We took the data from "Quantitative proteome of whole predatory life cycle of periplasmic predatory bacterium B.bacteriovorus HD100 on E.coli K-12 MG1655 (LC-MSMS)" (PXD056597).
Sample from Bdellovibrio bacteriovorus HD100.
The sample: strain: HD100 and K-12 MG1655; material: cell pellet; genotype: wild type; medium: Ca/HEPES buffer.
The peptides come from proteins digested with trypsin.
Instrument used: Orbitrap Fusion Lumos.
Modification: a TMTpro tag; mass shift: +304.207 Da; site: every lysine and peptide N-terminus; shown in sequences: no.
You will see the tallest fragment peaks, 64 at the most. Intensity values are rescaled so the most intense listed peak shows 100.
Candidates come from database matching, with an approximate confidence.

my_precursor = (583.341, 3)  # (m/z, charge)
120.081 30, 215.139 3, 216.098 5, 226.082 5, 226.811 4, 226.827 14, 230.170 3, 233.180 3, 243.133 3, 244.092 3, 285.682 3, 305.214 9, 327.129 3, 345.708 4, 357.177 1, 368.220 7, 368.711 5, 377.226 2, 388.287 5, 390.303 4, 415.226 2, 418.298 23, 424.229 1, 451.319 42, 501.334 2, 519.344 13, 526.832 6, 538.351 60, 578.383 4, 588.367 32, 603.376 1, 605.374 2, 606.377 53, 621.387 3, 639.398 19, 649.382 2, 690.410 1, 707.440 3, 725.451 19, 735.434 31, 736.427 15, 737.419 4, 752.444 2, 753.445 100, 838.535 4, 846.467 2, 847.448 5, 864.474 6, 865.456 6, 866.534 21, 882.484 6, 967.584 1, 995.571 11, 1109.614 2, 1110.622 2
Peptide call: ITSFIENTSK
Reliability: 99%
Formula: C66[13C]14H132N14[15N]4O24 | Intensity explained: 86% | Cleavages seen: 9 of 9 | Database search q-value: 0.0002 | Protein match: Carboxyl-terminal protease (ctpA, Q6MRC0) | Position in protein: 205-214 | Organism: Bdellovibrio bacteriovorus | Neutral mass: 1747.001 Da | Residues whose order the peaks leave open: none
Peak assignments:
mz,ion
120.081,imm(F)
215.139,IE-CO internal
216.098,NT internal
226.082,EN-H2O internal
243.133,IE internal
244.092,EN internal
305.214,cleaved tag
357.177,IEN internal
368.220,y4-H2O 2+
368.711,y4-NH3 2+
377.226,y4 2+
390.303,a1
418.298,b1
451.319,y1
501.334,b2-H2O
519.344,b2
538.351,y2
578.383,a3
588.367,b3-H2O
606.377,b3
621.387,y3-H2O
639.398,y3
725.451,a4
735.434,b4-H2O
753.445,b4
838.535,a5
864.474,y5-H2O
865.456,y5-NH3
866.534,b5
882.484,y5
995.571,b6
1109.614,b7
1110.622,b7 13C